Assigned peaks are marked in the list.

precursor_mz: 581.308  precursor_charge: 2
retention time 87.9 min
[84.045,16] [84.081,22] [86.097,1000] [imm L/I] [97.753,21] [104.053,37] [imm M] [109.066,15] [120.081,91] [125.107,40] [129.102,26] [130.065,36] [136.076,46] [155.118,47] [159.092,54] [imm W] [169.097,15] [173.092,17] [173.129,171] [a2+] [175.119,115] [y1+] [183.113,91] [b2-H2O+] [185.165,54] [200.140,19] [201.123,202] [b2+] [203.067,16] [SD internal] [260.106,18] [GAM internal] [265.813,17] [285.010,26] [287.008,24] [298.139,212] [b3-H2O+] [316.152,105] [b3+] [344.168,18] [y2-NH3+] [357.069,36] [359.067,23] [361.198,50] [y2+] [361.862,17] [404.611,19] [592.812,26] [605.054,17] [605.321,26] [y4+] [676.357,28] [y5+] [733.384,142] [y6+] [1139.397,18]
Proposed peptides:
* LSDLGAMIWR	very strong, 99%
Intensity explained: 77%
Bond coverage: 7 of 9
Observed mass: 1160.601 Da
Stretches of unproven order: L1-S2, M7-I8

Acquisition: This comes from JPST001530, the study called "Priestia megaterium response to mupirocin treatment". Organism of origin: Priestia megaterium NBRC 15308 = ATCC 14581. Recorded for this sample: strain: NBRC 15308 (ATCC 14581). Digested with trypsin. For these measurements the instrument was Q Exactive.